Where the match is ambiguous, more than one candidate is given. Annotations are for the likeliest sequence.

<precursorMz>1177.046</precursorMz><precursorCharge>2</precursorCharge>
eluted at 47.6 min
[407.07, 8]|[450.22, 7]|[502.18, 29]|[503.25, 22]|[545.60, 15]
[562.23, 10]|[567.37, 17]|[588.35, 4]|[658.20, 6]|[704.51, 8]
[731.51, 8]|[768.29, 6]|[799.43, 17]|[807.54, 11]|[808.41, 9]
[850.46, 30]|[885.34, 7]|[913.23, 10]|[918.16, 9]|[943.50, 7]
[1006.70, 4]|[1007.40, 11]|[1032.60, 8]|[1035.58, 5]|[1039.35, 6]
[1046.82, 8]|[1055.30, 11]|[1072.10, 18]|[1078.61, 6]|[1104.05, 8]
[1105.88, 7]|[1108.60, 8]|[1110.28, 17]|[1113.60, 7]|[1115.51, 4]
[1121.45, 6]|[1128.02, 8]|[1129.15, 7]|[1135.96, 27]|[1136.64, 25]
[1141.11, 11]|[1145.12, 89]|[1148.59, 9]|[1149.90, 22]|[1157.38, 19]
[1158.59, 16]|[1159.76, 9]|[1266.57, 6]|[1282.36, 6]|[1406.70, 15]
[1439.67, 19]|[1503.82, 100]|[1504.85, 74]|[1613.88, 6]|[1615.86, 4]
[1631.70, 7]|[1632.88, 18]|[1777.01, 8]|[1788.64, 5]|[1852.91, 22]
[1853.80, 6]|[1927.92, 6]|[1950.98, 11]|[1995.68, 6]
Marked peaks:
545.60 y4
731.51 y6
1007.40 y8
1108.60 y9
1406.70 y12
1503.82 y13
1631.70 y14
1950.98 y17
1055.30 y19++
502.18 b5
850.46 b8
1613.88 y14-H2O
807.54 y14-H2O++
1777.01 y15-H2O
1504.85 y13 iso1
Likeliest peptide: M[Oxidation]PSAVGYQPNLATEM[Oxidation]GELQER (near certain, 99%)
Modified residues: oxidation on M1 and oxidation on M15
Chemical formula: C98H157N27O36S2
Monoisotopic mass: 2352.0726 Da
Intensity explained: 37%
Bonds covered: 10 of 20
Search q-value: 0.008
Observed mass: 2352.077 Da
Stretches of unproven order: M1-P2, S3-A4, G6-Y7, N10-A12, E14-M15, G16-E17, L18-R21

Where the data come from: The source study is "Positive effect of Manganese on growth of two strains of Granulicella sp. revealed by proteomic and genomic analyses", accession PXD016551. Taxonomy: Granulicella sp. Conditions of this sample: strain: 5B5; genome: CP046444; material: cells (cytosolic protein extract); time: day 4 of growth; medium: PSYL5 medium. Cleavage enzyme: trypsin. Acquisition: CID on LTQ Orbitrap Velos. The fragment scans are low resolution (about ±0.5 m/z).